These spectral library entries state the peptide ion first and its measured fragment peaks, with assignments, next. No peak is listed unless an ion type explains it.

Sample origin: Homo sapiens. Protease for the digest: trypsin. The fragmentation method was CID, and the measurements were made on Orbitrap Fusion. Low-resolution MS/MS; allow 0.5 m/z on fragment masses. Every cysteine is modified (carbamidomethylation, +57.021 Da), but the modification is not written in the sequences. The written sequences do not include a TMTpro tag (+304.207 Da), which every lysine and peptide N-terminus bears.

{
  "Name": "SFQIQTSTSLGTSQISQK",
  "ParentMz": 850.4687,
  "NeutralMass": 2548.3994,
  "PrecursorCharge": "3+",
  "MZ": [451.38, 452.31, 579.36, 666.42, 690.55, 769.54, 778.67, 779.55, 780.38, 908.57, 909.53, 942.80, 977.00, 986.38, 994.54, 1041.27, 1095.63, 1134.73, 1152.67, 1153.61, 1197.67, 1198.56, 1397.79, 1398.85],
  "intensity": [19, 5, 10, 41, 17, 7, 19, 19, 9, 9, 4, 100, 12, 13, 12, 12, 3, 4, 8, 4, 6, 4, 9, 5],
  "label": ["y1", "y1 M+1", "y2", "y3", "b10-H2O++", "b12-H2O++", "b12++", "y4", "y4 M+1", "b5", "b5 M+1", "b15++", "b16-H2O++", "b16++", "y6", "b17-H2O++", "y7", "y8-H2O", "y8", "y8 M+1", "b8", "b8 M+1", "b10", "b10 M+1"]
}
Estimated probability: 99%

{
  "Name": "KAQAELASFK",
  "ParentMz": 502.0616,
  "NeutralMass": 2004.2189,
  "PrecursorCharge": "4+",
  "MZ": [343.24, 378.82, 426.42, 435.38, 451.31, 452.26, 568.96, 598.37, 625.63, 661.12, 685.45, 686.49, 695.38, 704.45],
  "intensity": [31, 9, 15, 8, 100, 23, 68, 33, 65, 47, 22, 11, 46, 32],
  "label": ["y3++", "y4++", "y5-H2O++", "y5++", "y1", "y1 M+1", "b5++", "y2", "b6++", "b7++", "y3", "y3 M+1", "b8-H2O++", "b8++"]
}
Estimated probability: 99%